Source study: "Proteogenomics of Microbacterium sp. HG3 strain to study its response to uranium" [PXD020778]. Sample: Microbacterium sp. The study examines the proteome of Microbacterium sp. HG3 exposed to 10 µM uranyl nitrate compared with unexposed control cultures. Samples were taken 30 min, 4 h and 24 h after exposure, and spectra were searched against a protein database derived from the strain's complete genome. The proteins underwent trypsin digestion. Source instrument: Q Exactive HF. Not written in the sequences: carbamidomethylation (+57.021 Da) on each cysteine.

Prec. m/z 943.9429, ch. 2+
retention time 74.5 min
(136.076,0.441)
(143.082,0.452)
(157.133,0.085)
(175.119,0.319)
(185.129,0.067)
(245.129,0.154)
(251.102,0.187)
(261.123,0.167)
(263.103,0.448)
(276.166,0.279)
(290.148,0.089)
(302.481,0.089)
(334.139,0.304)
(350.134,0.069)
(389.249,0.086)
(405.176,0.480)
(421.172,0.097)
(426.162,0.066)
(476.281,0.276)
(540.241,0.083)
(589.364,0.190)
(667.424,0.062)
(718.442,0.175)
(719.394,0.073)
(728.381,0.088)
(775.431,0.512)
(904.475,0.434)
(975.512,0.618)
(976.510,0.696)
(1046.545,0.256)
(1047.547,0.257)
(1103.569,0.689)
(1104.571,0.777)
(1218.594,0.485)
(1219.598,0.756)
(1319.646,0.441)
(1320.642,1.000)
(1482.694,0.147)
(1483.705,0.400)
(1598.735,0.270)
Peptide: AAFDYTDGAAEGELSLTR
Reliability: 0.99
Not ruled out: none found
Explained intensity: 69%
Backbone bonds with an ion: 15 of 17
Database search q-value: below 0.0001
Fragment assignments: y1 (175.119), y2 (276.166), y3 (389.249), y4 (476.281), y5 (589.364), y7 (775.431), y8 (904.475), y9 (975.512), y10 (1046.545), y11 (1103.569), y12 (1218.594), y13 (1319.646), y14 (1482.694), b2 (143.082), b3 (290.148), b4 (405.176), int. FD (263.103), int. AFD (334.139), Y immonium (136.076), y9 isotope (976.510), y10 isotope (1047.547), y11 isotope (1104.571)